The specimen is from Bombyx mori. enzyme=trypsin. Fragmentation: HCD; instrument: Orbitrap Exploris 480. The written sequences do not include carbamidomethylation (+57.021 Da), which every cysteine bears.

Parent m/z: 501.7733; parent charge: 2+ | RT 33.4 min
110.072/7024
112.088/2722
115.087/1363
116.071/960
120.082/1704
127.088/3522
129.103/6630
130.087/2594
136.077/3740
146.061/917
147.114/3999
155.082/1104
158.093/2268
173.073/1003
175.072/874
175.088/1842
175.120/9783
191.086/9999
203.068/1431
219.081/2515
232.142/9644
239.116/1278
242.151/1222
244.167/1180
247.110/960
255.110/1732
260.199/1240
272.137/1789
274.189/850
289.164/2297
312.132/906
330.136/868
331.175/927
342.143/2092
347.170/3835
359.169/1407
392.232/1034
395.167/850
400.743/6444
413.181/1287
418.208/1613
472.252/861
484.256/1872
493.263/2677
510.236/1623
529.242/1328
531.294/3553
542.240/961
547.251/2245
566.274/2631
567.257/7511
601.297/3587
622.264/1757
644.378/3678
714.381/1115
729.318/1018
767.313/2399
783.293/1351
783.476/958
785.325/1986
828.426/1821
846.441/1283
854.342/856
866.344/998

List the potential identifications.
SDRIEINR
Est. probability: 98%

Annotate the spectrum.
y1: 175.120
y6++: 400.743
y5: 644.378
b5: 601.297
y4: 531.294
R-NH3 immonium: 112.088
parent-NH3++: 493.263
y2: 289.164
y1-NH3: 158.093
b3-NH3: 342.143
b7: 828.426
y2-NH3: 272.137
b2: 203.068
b3: 359.169
b6: 714.381
y6-NH3++: 392.232
a3: 331.175
a2: 175.072
b4: 472.252